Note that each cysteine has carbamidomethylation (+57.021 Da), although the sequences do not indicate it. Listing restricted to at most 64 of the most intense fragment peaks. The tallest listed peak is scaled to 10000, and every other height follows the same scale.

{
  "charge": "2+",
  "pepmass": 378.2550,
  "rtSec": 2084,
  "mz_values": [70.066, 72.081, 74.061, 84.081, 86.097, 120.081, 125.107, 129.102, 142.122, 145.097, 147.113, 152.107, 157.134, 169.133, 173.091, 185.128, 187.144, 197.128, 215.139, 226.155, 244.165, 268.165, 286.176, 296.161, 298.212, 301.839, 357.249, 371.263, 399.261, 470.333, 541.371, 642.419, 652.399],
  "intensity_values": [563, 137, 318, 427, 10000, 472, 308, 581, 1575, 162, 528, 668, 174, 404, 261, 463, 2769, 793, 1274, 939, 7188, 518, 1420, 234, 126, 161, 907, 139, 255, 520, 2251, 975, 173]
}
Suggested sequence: LTALLPK
Assignment confidence: 99%
Calculated mass: 754.4953 Da; Bond coverage: 6 of 6; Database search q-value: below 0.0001; Protein: rRNA biogenesis protein RRP5 (SMACR_00089, A0A8S8ZGI9); Order taken from the database: none
Assigned peaks: [(86.097, "immonium L/I"), (244.165, "y2"), (187.144, "a2"), (541.371, "y5"), (286.176, "b3"), (215.139, "b2"), (642.419, "y6"), (226.155, "y2-H2O"), (357.249, "y3"), (197.128, "b2-H2O"), (129.102, "y1-H2O"), (70.066, "immonium P"), (147.113, "y1"), (470.333, "y4"), (268.165, "b3-H2O"), (185.128, "internal-AL"), (84.081, "immonium K-NH3"), (74.061, "immonium T"), (173.091, "internal-TA"), (399.261, "b4"), (157.134, "internal-AL-CO"), (145.097, "internal-TA-CO"), (371.263, "a4"), (298.212, "internal-ALL")]

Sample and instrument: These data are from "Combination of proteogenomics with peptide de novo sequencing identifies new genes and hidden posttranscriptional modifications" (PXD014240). Taxon: Sordaria macrospora. Conditions of this sample: strain: R19027 (wild type); genotype: wild type; genome: PRJNA391581; material: mycelium; time: 7 days; medium: BMM liquid medium; method: trypsin digestion, pH 8. Enzyme: trypsin.